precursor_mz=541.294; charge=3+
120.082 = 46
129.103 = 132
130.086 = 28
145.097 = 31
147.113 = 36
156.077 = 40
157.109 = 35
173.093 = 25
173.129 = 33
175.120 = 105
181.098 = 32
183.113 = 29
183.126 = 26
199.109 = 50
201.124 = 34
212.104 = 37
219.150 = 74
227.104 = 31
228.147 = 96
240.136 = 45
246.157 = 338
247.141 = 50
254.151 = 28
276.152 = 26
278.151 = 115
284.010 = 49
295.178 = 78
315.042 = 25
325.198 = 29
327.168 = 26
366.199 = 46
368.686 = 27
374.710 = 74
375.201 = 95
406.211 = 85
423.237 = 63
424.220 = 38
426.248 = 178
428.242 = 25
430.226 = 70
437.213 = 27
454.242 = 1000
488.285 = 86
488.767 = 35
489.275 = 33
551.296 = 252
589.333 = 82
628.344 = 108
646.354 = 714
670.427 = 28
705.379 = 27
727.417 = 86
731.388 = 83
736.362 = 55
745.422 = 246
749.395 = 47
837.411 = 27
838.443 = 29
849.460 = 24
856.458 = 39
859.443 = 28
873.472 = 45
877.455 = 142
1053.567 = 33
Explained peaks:
175.12 → y_1 +R
246.16 → y_2 +A
375.20 → y_3 +E
488.29 → y_4 +L
589.33 → y_5 +T
646.35 → y_6 +G
745.42 → y_7 +V
228.15 → b_2 +RA
325.20 → b_3 +P
454.24 → b_4 +E
551.30 → b_5 +P
276.15 → b_5++
749.40 → b_7 +PT
877.46 → b_8 +Q
488.77 → b_9++ +V
157.11 → y_1-H2O
628.34 → y_6-H2O
727.42 → y_7-H2O
856.46 → y_8-NH3
428.24 → y_8-H2O++
1053.57 → y_10-H2O
437.21 → b_4-NH3
731.39 → b_7-H2O
366.20 → b_7-H2O++
859.44 → b_8-H2O
430.23 → b_8-H2O++
426.25 → a_4
849.46 → a_8
181.10 → int. PT-H2O
199.11 → int. PT
227.10 → int. PE
327.17 → int. PTQ
424.22 → int. PPTQ
Call: RAPEPPTQVGTLEAR, probability 99%
Calculated monoisotopic mass: 1620.8584 Da
Order taken from the database: R1-A2, P6-T7

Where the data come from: The material is from Homo sapiens. Tandem mass spectra were obtained by HCD.